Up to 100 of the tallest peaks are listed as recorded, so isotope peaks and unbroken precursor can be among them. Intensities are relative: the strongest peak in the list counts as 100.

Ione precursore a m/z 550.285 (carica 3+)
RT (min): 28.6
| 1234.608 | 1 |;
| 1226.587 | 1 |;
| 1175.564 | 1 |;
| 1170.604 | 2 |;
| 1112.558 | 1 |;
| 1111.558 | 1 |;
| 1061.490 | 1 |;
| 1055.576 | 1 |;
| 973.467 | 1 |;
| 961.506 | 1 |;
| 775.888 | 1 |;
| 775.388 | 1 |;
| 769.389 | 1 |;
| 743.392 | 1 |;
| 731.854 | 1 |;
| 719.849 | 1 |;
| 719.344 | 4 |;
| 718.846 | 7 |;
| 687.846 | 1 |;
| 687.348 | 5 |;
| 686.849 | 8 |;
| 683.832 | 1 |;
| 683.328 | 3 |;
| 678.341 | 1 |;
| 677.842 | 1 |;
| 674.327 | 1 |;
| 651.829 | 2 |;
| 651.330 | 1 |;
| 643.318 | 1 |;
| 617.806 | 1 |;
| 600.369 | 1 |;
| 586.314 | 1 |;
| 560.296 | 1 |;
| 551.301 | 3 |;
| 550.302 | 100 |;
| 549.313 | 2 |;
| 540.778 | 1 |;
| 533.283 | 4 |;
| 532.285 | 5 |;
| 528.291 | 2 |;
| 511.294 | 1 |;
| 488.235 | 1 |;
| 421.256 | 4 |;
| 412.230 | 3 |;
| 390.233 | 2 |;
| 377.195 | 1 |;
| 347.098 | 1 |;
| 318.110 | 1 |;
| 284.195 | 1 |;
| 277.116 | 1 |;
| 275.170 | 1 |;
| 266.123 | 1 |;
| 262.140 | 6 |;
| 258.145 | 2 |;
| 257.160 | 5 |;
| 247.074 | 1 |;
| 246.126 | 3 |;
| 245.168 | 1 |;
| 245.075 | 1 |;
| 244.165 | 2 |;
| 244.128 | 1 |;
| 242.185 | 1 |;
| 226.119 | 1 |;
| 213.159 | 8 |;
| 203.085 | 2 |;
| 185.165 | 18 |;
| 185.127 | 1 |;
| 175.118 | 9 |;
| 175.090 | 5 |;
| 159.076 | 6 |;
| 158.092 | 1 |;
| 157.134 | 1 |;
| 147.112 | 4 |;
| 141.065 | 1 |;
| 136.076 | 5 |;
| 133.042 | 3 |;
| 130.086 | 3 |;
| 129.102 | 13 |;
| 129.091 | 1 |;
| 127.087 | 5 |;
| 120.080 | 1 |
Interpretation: VLAMDESM(ox)RPIKDK
Posterior probability: 99%
Mods: oxidation on M8 | Elemental formula: C69H121N19O23S2 | Share of listed intensity explained: 34% | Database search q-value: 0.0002
Matched peaks: 129.102: y1-H2O | 130.086: y1-NH3 | 147.112: y1 | 185.165: a2 | 213.159: b2 | 244.128: y2-H2O | 262.140: y2 | 284.195: b3 | 318.110: internal AMD | 390.233: y3 | 528.291: y9-CH4SO^2 | 560.296: y9^2 | 600.369: y5 | 617.806: y10^2 | 651.330: y11-CH4SO^2 | 674.327: y11-H2O^2 | 683.328: y11^2 | 683.832: y11^2+i | 686.849: y12-CH4SO^2 | 687.348: y12-CH4SO^2+i | 687.846: y12-CH4SO^2+2i | 718.846: y12^2 | 719.344: y12^2+i | 719.849: y12^2+2i | 743.392: y13-CH4SO^2 | 775.388: y13^2 | 775.888: y13^2+i | 1055.576: y9-CH4SO | 1170.604: y10-CH4SO | 1234.608: y10
Looks chimeric with: DAC(cam)LKEYEEVHQK (3+), giving 275.170: y2 | 347.098: b3 | 412.230: y3 | 511.294: y4 | 1061.490: y8

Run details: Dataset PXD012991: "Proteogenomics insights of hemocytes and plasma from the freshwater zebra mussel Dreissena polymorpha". Origin (species): Dreissena polymorpha. The protease here was trypsin. Data were collected on Q Exactive.